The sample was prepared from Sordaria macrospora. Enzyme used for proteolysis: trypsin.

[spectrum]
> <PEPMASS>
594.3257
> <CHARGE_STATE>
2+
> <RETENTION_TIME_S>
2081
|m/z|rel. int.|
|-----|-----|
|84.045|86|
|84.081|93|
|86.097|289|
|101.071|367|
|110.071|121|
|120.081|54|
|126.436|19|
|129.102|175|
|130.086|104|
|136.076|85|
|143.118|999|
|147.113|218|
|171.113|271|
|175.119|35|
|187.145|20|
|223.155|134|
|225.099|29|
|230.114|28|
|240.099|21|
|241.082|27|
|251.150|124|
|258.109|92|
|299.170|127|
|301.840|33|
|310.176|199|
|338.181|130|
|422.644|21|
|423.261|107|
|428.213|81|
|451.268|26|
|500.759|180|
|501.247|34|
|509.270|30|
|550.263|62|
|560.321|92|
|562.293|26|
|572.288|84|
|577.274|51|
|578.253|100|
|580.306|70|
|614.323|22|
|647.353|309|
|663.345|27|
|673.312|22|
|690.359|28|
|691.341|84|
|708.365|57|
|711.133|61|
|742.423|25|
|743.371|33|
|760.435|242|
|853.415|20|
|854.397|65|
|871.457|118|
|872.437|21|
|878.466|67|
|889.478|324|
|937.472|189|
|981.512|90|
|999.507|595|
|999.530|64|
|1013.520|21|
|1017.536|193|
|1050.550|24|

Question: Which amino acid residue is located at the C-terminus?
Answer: K = lysine.

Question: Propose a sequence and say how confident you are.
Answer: GIQELSHLYK
Probability correct: 0.99

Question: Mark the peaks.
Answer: a2 = 143.12, Imm-Q = 101.07, y7 = 889.48, y5 = 647.35, Imm-L/I = 86.10, b2 = 171.11, y6 = 760.44, y1 = 147.11, y2 = 310.18, y8 = 1017.54, y8-NH3^2+ = 500.76, y1-H2O = 129.10, int HL-CO = 223.16, int LSH = 338.18, b3 = 299.17, int HL = 251.15, Imm-H = 110.07, y7-H2O = 871.46, y3 = 423.26, y1-NH3 = 130.09, Imm-K-NH3 = 84.08, int QE = 258.11, y4 = 560.32, Imm-E-H2O = 84.05, Imm-Y = 136.08, b4 = 428.21, b8 = 878.47, y8-H2O = 999.53, int SHLY = 501.25, y8^2+ = 509.27, int SH = 225.10, int QE-CO = 230.11, int LSHL = 451.27, y6-H2O = 742.42, int QE-H2O = 240.10

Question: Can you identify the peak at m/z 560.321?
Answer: m/z 560.321 is y4: the last 4 residues (HLYK), charge 1+.

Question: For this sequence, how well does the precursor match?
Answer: Computed m/z 594.3246, giving +1.9 ppm error.